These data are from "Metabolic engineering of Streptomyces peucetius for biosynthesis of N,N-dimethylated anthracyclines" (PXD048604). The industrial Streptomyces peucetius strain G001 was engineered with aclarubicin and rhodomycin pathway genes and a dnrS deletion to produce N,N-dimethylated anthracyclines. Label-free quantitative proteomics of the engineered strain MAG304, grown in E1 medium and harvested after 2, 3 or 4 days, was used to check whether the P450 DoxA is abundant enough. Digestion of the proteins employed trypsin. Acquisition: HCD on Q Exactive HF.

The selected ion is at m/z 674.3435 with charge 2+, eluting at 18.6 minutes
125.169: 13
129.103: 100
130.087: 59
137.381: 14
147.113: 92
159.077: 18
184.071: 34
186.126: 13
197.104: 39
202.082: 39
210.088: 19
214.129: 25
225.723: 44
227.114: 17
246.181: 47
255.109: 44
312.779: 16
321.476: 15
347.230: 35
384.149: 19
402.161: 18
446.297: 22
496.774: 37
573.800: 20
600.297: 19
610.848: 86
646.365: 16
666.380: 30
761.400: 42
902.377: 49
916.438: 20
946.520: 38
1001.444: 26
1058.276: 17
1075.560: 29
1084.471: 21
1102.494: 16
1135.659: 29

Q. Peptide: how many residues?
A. The peptide has 14 residues.

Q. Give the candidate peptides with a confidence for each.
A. GGSAEGKDAEVTVK, 99%

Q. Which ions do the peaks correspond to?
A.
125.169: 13 [n/a]
129.103: 100 [y1-H2O+]
130.087: 59 [y1-NH3+]
137.381: 14 [n/a]
147.113: 92 [y1+]
159.077: 18 [SA internal]
184.071: 34 [b3-H2O+]
186.126: 13 [n/a]
197.104: 39 [n/a]
202.082: 39 [b3+]
210.088: 19 [n/a]
214.129: 25 [n/a]
225.723: 44 [n/a]
227.114: 17 [n/a]
246.181: 47 [y2+]
255.109: 44 [b4-H2O+]
312.779: 16 [n/a]
321.476: 15 [n/a]
347.230: 35 [y3+]
384.149: 19 [b5-H2O+]
402.161: 18 [b5+]
446.297: 22 [y4+]
496.774: 37 [n/a]
573.800: 20 [y11++]
600.297: 19 [n/a]
610.848: 86 [n/a]
646.365: 16 [y6+]
666.380: 30 [n/a]
761.400: 42 [y7+]
902.377: 49 [b10+]
916.438: 20 [n/a]
946.520: 38 [y9+]
1001.444: 26 [b11+]
1058.276: 17 [n/a]
1075.560: 29 [y10+]
1084.471: 21 [b12-H2O+]
1102.494: 16 [b12+]
1135.659: 29 [n/a]